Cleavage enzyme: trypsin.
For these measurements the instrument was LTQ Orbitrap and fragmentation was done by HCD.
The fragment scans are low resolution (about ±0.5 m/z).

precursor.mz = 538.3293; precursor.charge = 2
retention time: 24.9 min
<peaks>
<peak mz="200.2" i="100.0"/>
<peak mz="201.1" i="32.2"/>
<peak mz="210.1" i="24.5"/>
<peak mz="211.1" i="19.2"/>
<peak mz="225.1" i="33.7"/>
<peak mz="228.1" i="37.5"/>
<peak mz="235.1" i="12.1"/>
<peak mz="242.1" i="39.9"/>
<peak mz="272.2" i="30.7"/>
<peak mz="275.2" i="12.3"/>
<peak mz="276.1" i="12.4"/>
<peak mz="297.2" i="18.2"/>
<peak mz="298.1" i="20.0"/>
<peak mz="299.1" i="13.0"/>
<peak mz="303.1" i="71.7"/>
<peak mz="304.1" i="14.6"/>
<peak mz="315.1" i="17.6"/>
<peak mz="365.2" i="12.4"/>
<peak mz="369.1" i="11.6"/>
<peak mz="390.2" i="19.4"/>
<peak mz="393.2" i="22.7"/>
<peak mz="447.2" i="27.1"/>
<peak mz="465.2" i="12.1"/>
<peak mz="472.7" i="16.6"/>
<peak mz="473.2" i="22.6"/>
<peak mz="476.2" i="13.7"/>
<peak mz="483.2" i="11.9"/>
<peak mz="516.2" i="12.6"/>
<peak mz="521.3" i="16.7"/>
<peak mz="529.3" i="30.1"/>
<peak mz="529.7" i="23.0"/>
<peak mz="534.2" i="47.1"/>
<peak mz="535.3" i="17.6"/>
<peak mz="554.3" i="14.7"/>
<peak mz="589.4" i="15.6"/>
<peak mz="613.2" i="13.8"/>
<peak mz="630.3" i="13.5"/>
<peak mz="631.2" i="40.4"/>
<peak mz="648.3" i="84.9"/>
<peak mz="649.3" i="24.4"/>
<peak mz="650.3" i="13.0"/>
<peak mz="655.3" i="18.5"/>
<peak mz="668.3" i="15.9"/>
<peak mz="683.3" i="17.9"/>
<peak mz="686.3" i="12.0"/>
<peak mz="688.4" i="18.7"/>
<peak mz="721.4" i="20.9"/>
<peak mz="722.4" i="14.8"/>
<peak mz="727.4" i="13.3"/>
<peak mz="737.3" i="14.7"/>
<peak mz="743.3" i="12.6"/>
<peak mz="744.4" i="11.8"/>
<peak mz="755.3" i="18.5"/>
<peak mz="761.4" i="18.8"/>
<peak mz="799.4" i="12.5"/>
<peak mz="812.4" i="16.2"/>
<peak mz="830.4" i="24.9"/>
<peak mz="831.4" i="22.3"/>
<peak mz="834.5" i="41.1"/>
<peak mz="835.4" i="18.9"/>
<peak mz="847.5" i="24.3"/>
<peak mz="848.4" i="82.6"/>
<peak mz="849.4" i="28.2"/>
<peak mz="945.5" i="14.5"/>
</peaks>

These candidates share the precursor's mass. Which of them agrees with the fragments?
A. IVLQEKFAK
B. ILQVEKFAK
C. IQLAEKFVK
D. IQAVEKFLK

Best fit: C
Matching the b and y ions to the spectrum gives 2 for A, 4 for B, 9 for C and 4 for D.

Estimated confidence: 99%
Peak labels:
y(3)	393.2
y(4)	521.3
y(5)	650.3
y(6)	721.4
y(7)	834.5
b(2)	242.1
b(6)	683.3
b(7)	830.4
y(2)-H2O	228.1
y(8)-NH3	945.5
b(2)-NH3	225.1
b(7)-H2O	812.4
parent-H2O^2+	529.3
y(7) isotope	835.4